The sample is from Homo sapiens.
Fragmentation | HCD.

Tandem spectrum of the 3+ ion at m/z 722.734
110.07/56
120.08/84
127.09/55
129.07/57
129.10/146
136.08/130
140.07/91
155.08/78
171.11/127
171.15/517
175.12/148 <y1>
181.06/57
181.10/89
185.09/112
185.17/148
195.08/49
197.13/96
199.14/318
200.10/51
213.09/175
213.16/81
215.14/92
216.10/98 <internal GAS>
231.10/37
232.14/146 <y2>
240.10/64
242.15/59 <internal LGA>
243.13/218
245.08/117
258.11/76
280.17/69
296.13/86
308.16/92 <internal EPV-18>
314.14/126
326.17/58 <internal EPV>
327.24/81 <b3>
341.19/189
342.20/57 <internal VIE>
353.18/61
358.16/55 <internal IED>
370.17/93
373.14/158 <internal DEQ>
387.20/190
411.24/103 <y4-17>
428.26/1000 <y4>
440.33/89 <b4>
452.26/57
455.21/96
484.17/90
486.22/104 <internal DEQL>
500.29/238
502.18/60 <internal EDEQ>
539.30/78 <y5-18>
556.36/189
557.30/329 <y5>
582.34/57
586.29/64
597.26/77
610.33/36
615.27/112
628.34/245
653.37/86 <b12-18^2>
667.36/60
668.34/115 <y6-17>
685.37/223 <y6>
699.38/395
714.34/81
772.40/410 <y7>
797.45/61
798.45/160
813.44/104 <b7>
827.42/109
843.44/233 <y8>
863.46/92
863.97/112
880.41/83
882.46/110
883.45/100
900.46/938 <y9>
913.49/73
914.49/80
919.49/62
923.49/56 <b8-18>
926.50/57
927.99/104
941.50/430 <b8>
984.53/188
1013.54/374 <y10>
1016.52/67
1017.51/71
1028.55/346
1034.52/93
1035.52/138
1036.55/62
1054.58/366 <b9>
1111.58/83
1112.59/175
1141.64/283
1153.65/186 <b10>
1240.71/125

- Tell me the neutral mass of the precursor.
  By the relation M = (m/z − 1.00728) × 3, M is 2165.180 Da.

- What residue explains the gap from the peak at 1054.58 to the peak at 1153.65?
  With a residue mass of 99.07, valine (V) matches the gap of 99.07.

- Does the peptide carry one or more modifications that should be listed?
  No, nothing to report.

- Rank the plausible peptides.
  1. KVVIEDEQLVLGASQEPVGR, 99%

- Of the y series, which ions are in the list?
  y1, y2, y4, y5, y6, y7, y8, y9 and y10.